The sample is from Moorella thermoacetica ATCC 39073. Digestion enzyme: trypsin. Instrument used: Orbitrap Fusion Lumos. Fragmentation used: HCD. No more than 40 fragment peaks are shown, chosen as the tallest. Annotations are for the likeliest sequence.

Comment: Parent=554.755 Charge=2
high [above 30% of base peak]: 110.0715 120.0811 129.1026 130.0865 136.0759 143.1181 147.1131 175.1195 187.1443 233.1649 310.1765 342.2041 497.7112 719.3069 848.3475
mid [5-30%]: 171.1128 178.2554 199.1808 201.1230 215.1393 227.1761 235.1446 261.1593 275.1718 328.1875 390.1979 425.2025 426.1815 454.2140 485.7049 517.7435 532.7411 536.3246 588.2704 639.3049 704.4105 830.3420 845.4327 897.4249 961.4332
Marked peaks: 120.0811: F immonium; 129.1026: y1-H2O; 130.0865: y1-NH3; 136.0759: Y immonium; 147.1131: y1; 233.1649: a2; 261.1593: b2; 310.1765: y2; 390.1979: b3; 425.2025: y3; 588.2704: y4; 719.3069: y5; 830.3420: y6-H2O; 848.3475: y6; 961.4332: y7
Call: FLEMYDYK
Confidence in the match: near certain
Modified residues: none
Formula: C53H73N9O15S
Calculated mass: 1107.4947 Da
Matched intensity: 51%
Bond coverage: 7 of 7
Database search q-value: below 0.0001
Observed mass: 1107.495 Da